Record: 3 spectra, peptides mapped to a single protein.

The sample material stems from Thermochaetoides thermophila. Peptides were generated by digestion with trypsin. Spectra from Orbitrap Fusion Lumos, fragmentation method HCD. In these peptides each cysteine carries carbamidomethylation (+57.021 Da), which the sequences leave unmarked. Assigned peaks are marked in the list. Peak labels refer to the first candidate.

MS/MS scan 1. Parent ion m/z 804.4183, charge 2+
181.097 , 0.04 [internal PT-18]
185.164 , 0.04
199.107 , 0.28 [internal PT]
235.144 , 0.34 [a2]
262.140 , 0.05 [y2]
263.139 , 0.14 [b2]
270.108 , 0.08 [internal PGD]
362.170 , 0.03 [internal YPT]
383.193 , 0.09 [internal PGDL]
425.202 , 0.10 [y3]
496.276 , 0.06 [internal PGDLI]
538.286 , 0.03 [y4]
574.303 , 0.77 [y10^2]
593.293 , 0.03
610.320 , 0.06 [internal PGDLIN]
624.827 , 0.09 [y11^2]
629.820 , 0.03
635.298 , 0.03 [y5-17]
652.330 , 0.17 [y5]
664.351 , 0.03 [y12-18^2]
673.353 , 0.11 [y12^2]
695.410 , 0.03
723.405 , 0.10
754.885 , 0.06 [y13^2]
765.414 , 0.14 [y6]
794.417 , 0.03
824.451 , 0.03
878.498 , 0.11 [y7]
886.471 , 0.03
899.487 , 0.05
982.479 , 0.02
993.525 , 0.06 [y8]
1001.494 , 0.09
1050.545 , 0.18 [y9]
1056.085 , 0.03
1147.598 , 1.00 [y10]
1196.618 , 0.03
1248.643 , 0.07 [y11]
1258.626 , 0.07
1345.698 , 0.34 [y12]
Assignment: VYPTPGDLINIYDK 99%

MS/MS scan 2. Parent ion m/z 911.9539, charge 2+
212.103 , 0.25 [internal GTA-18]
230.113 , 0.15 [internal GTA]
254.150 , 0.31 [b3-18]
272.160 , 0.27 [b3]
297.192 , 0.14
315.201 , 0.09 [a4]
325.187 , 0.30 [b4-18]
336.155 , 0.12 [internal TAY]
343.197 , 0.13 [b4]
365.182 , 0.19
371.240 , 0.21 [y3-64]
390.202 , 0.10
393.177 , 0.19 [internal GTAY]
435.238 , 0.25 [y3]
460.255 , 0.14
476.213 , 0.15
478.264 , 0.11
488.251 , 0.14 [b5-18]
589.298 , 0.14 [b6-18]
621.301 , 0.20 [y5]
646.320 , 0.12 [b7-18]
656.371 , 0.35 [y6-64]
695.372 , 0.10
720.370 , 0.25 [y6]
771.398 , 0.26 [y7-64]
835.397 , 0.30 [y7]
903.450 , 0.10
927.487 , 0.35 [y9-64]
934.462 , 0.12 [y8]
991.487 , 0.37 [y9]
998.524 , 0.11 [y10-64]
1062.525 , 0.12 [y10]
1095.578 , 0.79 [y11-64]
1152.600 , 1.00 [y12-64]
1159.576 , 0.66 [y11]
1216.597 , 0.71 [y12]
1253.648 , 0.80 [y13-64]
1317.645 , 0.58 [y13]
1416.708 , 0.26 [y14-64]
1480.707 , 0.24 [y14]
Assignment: IGTAYTGPAGVDVADLM[Oxidation]R 99%

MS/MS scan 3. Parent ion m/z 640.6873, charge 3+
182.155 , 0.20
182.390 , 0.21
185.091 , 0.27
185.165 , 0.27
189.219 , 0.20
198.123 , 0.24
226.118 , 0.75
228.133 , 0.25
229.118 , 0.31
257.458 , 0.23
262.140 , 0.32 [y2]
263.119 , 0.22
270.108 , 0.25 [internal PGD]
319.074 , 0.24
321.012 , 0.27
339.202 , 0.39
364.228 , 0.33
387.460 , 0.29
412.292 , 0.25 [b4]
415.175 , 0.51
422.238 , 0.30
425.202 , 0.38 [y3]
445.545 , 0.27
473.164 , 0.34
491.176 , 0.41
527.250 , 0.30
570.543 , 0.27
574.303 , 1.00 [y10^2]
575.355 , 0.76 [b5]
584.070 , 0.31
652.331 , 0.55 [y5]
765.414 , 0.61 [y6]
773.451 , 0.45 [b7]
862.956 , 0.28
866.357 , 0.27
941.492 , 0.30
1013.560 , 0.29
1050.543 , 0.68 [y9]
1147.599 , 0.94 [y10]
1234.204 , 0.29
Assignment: ALKVYPTPGDLINIYDK 99%

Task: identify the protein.
Mitochondrial import receptor subunit TOM20 (CTHT_0034620, G0S6E4, Chaetomium thermophilum).

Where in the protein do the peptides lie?
ALKVYPTPGDLINIYDK (119-135), VYPTPGDLINIYDK (122-135), IGTAYTGPAGVDVADLMR (157-174).

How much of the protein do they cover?
35 out of 185 residues (19%).